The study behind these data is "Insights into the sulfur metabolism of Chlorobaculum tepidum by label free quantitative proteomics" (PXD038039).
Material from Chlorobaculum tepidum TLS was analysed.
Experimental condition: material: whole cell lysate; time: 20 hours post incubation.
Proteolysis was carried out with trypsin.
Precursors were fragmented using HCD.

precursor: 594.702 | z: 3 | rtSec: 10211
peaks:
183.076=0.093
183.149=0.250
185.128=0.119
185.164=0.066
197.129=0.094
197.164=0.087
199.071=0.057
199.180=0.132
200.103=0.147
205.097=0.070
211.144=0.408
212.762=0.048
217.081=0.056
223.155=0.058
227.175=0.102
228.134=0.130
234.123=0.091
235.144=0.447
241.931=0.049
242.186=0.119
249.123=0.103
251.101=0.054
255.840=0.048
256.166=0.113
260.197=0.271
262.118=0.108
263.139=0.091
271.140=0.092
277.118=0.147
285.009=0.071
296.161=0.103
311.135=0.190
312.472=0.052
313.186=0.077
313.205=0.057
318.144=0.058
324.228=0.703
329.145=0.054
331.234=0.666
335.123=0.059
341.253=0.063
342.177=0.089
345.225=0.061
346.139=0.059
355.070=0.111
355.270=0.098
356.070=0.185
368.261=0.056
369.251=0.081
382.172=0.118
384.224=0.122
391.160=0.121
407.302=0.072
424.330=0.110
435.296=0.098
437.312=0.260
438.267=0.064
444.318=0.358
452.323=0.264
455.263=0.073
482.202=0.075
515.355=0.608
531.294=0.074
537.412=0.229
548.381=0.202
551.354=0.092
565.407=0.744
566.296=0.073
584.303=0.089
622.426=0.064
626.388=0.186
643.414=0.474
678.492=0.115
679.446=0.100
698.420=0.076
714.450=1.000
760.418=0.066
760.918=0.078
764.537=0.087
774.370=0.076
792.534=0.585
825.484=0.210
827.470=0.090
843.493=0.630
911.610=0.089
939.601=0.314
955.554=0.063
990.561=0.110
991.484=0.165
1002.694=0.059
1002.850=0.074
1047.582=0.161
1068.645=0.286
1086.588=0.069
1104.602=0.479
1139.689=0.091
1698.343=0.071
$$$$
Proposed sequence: KLPIIIGGFEAQAIALK (prob. 99%)
PTMs: none | Molecular formula: C85H144N20O21 | Theoretical neutral mass: 1781.0815 Da | Explained intensity: 75% | Bond coverage: 13 of 16 | Source protein: BFN domain-containing protein (CT0265, Q8KFQ7) | Taxon: Chlorobaculum tepidum | Measured neutral mass: 1781.084 Da
Fragment annotation:
183.149	int. LP-CO
185.128	int. AI
199.180	int. II-CO
200.103	int. AQ
205.097	int. GF
211.144	int. LP
227.175	int. II
228.134	int. IGG
242.186	b2+
249.123	int. FE-CO
256.166	int. AIA
260.197	y2+
262.118	int. GGF
271.140	int. AQA
277.118	int. FE
311.135	int. EAQ-H2O
313.186	int. QAI
324.228	int. LPI
329.145	int. EAQ
331.234	y3+
368.261	b7++
369.251	int. AIAL
384.224	int. AQAI
391.160	int. GGFE
424.330	a4+
435.296	b4-NH3+
437.312	int. LPII
444.318	y4+
452.323	b4+
515.355	y5+
537.412	a5+
548.381	b5-NH3+
551.354	int. PIIIGG
565.407	b5+
626.388	y6-NH3+
643.414	y6+
678.492	b6+
714.450	y7+
764.537	a8+
792.534	b8+
825.484	y8-H2O+
843.493	y8+
911.610	a9+
939.601	b9+
990.561	y9+
1047.582	y10+
1068.645	b10+
1086.588	y11-H2O+
1104.602	y11+
1139.689	b11+